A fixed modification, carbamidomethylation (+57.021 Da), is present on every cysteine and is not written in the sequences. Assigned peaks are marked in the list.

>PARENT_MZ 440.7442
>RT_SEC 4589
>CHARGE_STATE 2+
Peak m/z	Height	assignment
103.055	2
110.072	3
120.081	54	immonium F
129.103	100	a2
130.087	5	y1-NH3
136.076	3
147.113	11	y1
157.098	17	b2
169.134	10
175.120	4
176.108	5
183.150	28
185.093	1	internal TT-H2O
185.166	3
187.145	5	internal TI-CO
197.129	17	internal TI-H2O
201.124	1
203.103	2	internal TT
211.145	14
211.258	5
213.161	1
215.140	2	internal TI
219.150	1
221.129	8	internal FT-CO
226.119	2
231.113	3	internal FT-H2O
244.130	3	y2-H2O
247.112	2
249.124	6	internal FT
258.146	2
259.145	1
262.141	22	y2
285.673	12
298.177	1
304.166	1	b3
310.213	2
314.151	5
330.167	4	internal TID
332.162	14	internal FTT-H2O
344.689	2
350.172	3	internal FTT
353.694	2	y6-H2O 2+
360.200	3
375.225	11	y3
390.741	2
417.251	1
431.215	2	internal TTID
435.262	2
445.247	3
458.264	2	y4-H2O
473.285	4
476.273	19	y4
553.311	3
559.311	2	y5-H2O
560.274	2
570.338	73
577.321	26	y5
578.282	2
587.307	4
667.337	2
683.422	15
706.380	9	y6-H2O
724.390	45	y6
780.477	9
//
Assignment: GVFTTIDK
Probability correct: 0.99
PTMs: none; Formula: C40H65N9O13; Error: +4.2 ppm; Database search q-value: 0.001; Observed mass: 879.474 Da; Termini: one end was not made by the enzyme

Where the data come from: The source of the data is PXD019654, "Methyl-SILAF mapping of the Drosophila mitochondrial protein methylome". Derived from Drosophila melanogaster. Larvae grown on holidic food with light or isotope-labelled serine; total larval proteins reduced, alkylated, trypsin-digested, desalted on C18; LC-MS/MS on Q Exactive HF. Proteolysis: trypsin. How were the ions fragmented? By HCD.